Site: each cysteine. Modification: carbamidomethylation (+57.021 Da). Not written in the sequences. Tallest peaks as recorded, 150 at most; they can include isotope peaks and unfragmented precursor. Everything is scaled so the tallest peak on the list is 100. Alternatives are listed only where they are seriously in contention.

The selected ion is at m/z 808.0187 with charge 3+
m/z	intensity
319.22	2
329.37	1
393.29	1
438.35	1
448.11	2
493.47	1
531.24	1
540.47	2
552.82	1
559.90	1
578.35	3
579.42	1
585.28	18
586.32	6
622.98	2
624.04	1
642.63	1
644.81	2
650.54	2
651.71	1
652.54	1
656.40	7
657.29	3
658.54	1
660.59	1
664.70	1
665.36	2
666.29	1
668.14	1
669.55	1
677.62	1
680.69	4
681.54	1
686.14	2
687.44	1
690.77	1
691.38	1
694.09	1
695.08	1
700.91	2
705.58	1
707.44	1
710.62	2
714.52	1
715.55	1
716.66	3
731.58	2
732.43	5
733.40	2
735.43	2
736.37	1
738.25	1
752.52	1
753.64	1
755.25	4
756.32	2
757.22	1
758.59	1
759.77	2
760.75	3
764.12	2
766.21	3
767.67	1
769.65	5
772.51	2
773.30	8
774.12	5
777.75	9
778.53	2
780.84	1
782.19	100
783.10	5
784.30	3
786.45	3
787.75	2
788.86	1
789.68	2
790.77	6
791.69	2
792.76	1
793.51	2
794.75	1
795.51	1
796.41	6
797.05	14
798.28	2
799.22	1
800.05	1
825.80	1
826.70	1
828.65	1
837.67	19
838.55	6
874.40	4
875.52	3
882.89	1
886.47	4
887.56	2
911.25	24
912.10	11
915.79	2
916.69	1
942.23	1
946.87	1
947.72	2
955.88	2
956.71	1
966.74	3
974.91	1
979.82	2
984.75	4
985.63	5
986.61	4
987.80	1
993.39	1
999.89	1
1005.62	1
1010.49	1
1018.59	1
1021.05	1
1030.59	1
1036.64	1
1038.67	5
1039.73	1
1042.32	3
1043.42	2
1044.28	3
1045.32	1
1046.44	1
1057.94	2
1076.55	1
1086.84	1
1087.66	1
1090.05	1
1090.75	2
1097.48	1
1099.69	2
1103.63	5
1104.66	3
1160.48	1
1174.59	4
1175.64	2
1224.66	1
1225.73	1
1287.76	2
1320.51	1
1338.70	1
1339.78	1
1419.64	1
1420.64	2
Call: QPDNFFAGGEDCVVMVAHESGR
Confidence in the match: 90%
Modifications: only the fixed ones; Elemental formula: C102H152N30O35S2; Error: -5.6 ppm; Intensity explained: 20%; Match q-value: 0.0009; Source protein: Neurocan core protein (Ncan, P55066); Position in protein: 1125-1146; Protein's organism: Mus musculus
Fragment matches: 585.28 (y5), 586.32 (y5 13C), 622.98 (y11(2+)), 656.40 (y6), 657.29 (y6 13C), 773.30 (y14(2+)), 837.67 (y16(2+)), 886.47 (y8), 887.56 (y8 13C), 911.25 (y17(2+)), 985.63 (y9)

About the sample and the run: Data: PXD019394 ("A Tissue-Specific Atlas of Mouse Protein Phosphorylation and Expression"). This one is from Mus musculus. The sample: run type: fraction series; material: brain; extract: whole proteome, in-gel tryptic digest; fraction: 3. The proteins were cleaved with trypsin. Mass spectrometer LTQ Orbitrap, fragmentation CID. Fragment tolerance: 0.5 m/z.